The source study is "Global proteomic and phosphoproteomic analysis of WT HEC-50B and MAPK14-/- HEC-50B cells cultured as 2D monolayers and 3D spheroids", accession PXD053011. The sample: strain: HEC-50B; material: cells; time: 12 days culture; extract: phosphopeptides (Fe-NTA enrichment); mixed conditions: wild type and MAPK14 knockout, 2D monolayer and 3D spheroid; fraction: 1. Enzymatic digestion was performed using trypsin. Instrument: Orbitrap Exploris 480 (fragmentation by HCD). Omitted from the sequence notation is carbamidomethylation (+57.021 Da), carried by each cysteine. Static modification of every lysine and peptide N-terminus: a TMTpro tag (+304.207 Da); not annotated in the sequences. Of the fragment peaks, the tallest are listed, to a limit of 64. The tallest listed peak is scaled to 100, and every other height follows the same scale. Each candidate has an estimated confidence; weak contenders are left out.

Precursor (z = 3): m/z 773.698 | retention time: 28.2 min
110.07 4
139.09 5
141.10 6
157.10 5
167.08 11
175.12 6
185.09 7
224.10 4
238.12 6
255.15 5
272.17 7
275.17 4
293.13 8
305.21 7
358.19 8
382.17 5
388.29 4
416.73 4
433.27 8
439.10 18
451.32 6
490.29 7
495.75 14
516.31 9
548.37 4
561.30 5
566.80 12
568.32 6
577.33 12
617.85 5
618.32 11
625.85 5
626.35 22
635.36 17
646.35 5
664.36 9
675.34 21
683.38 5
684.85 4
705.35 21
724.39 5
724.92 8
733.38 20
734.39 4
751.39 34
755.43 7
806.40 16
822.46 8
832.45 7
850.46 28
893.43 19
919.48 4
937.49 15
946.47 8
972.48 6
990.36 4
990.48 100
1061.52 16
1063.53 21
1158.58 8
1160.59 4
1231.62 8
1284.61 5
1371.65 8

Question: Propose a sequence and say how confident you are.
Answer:
1. QGSSSVSGS[Phospho]PAPSTSGTSTPR [0.98]

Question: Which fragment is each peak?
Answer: 157.10 [internal PS-CO] | 167.08 [internal PS-H2O] | 175.12 [y1] | 185.09 [internal PS] | 255.15 [y2-NH3] | 272.17 [y2] | 305.21 [cleaved tag] | 433.27 [b1] | 490.29 [b2] | 495.75 [y10++] | 561.30 [y5] | 577.33 [b3] | 618.32 [y6] | 646.35 [b4-H2O] | 664.36 [b4] | 705.35 [y7] | 733.38 [b5-H2O] | 751.39 [b5] | 806.40 [y8] | 822.46 [a6] | 832.45 [b6-H2O] | 850.46 [b6] | 893.43 [y9] | 919.48 [b7-H2O] | 937.49 [b7] | 972.48 [y10-H2O] | 990.48 [y10] | 1061.52 [y11] | 1063.53 [b9-H3PO4] | 1158.58 [y12] | 1160.59 [b10-H3PO4] | 1231.62 [b11-H3PO4] | 1284.61 [y14-H3PO4] | 1371.65 [y15-H3PO4]

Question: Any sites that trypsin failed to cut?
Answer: Zero.

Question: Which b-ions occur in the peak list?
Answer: b1, b2, b3, b4, b5, b6 and b7.